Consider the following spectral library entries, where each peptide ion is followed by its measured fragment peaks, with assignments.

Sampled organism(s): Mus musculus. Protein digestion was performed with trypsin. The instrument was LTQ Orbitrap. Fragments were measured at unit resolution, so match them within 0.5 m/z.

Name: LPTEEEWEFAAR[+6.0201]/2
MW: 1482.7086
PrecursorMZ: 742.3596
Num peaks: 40
323.36 73 y3+
342.24 67
470.32 310 y4+
583.45 73
584.40 75
599.41 204 y5+
600.38 74 y5+ M+1
617.79 96
628.51 329 y10-H2O++
653.47 64
667.83 87
677.06 105 y11-H2O++
685.86 624 y11++
686.58 220
698.47 102
699.27 999 b6+
720.51 97
721.51 70
722.25 60
724.55 392
725.47 283
728.28 554
732.91 205
733.81 316 p-H2O++
772.35 57
778.17 70
785.50 521 y6+
857.31 85
914.65 450 y7+
915.64 61 y7+ M+1
950.10 122
955.47 70
1014.48 75 b8+
1043.61 297 y8+
1044.60 75 y8+ M+1
1103.59 59
1172.67 212 y9+
1173.55 82 y9+ M+1
1273.73 247 y10+
1274.78 57 y10+ M+1
Match probability: 99%

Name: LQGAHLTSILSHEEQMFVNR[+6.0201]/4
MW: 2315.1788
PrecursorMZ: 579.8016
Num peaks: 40
242.24 67 b2+
372.30 280
394.38 141 y3+
449.48 73
498.83 145
506.55 56 b14+++
507.43 128 b5+
514.50 62
517.77 58 b10++
533.29 58
541.39 177 y4+
542.50 61 y4+ M+1
549.14 161 b15+++
561.41 107 b11++
562.06 63
565.59 61
566.63 142 y14+++
567.55 67
570.42 143
571.38 350
672.61 87 y5+
686.63 120
687.34 168
692.57 999 y18+++
693.21 286
698.73 85 y11++
729.70 121
743.51 85
745.14 56
759.17 62 b14++
767.70 83
798.70 111 y13++
814.31 83 b15-H2O++
822.93 237 b15++
823.70 206
849.22 188 y14++
865.53 256
888.76 284 b16++
889.71 78
996.79 101
Match probability: 99%

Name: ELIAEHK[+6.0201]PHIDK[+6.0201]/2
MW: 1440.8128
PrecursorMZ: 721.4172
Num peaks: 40
540.54 50
543.74 53 y9++
549.78 88
579.06 82
587.78 76
596.28 49
597.33 82 y5-H2O+
600.17 95
605.13 60
615.30 162 y5+
636.46 320
645.25 534 b11++
645.94 126
648.23 115
649.06 88
654.35 246
664.85 47
675.21 53 b6-H2O+
675.83 72
676.56 125
684.45 185
685.35 86
690.64 59
693.27 118 b6+
695.34 76
696.83 61
702.61 279
703.36 583
704.09 280
711.84 629
712.71 999 p-H2O++
749.31 72 y6+
785.31 50
809.38 93 b7-H2O+
827.30 116 b7+
874.31 49
886.48 138 y7+
961.50 151
1015.33 49 y8+
1098.36 102
Match probability: 99%

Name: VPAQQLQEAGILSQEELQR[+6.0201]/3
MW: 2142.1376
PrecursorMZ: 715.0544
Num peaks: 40
309.39 217 y2+
422.39 425 y3+
504.73 119
511.85 283 b10++
551.50 498 y4+
568.24 895 b11++
569.02 319
587.30 204
624.81 888 b12++
625.44 174
668.43 559 b13++
669.27 129
680.35 599 y5+
703.50 670
705.74 343
706.67 138
797.13 999 b15++
808.54 291 y6+
828.27 124
861.44 315 b16++
862.08 181
877.60 168 b8-NH3+ or y7-H2O+
878.57 216 y7-NH3+
894.66 271 b8+
895.59 895 y7+
896.41 134 y7+ M+1
918.10 747 b17++
919.44 128
965.45 255 b9+
982.20 608 b18++
990.63 137 y8-H2O+
998.57 117
1008.52 258 y8+
1022.54 542 b10+ or y18++
1023.59 195
1024.51 150
1135.59 761 b11+
1136.55 254 b11+ M+1
1248.60 530 b12+
1249.73 141
Match probability: 99%